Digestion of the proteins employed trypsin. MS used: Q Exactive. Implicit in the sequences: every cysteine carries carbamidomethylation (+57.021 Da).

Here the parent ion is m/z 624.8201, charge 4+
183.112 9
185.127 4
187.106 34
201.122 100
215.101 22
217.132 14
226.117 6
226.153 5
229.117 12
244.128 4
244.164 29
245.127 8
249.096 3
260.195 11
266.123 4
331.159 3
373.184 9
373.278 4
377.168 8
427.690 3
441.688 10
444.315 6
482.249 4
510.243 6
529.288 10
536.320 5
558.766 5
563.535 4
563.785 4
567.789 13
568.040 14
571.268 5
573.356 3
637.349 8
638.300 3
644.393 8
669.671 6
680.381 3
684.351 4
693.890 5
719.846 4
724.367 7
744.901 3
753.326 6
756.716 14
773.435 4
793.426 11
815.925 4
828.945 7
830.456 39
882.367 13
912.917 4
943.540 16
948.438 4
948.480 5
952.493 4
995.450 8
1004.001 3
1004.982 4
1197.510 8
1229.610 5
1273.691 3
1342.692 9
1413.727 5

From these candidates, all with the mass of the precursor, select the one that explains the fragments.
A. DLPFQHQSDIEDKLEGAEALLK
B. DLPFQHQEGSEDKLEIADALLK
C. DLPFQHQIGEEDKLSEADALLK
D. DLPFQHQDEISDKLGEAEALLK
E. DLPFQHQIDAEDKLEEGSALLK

Answer: D, DLPFQHQDEISDKLGEAEALLK. The b and y ion matches total 13 for A, 9 for B, 8 for C, 17 for D and 8 for E.

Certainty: 0.99
Fragment annotation: 185.127 (internal AL) | 201.122 (a(2)) | 217.132 (internal PF-CO) | 229.117 (b(2)) | 244.128 (internal DK) | 245.127 (internal PF) | 260.195 (y(2)) | 266.123 (internal QH) | 331.159 (internal SDK) | 373.184 (internal PFQ) | 373.278 (y(3)) | 444.315 (y(4)) | 510.243 (internal PFQH) | 536.320 (y(10) 2+) | 567.789 (y(20) 4+) | 568.040 (y(20) 4+ iso1) | 573.356 (y(5)) | 637.349 (y(12) 2+) | 638.300 (internal PFQHQ) | 644.393 (y(6)) | 693.890 (y(13) 2+) | 724.367 (y(19) 3+) | 753.326 (internal PFQHQD) | 756.716 (y(20) 3+) | 773.435 (y(7)) | 815.925 (y(15) 2+) | 830.456 (y(8)) | 943.540 (y(9)) | 948.480 (y(17) 2+) | 1004.001 (y(18)-NH3 2+) | 1273.691 (y(12))